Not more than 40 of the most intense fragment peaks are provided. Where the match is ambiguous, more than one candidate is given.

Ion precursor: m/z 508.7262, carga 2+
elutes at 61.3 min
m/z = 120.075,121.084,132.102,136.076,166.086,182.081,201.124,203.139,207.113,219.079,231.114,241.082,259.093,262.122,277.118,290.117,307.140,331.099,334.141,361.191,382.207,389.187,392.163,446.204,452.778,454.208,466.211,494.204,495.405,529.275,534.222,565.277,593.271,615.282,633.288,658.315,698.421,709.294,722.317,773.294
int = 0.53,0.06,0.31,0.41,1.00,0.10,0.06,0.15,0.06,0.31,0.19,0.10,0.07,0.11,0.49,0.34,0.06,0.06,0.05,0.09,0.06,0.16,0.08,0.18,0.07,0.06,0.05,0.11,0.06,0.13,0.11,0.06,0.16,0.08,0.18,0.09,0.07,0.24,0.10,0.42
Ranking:
1. M[+15.9949]AAVGFEEF	near certain, 99%
PTMs: oxidation on M1; Matched intensity: 50%; Bond coverage: 7 of 8; Source protein: TCF3 fusion partner (TFPT, P0C1Z6); Measured neutral mass: 1015.438 Da; Residues whose order the peaks leave open: M1-A2
Peak annotations:
- y1, 166.086
- b2, 219.079
- internal EE-18, 241.082
- internal EE, 259.093
- a3, 262.122
- y2-18, 277.118
- b3, 290.117
- internal GFE, 334.141
- a4, 361.191
- b5-64, 382.207
- b4, 389.187
- b5, 446.204
- b6-64, 529.275
- a6, 565.277
- b6, 593.271
- b7-64, 658.315
- b7, 722.317

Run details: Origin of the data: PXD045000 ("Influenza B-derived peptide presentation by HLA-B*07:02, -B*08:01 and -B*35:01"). This sample is of Homo sapiens origin. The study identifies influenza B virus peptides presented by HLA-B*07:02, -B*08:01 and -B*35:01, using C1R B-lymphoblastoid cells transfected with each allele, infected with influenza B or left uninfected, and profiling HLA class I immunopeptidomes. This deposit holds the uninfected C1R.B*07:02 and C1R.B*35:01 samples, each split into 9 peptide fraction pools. Digestion enzyme: none used. Source instrument: Q Exactive.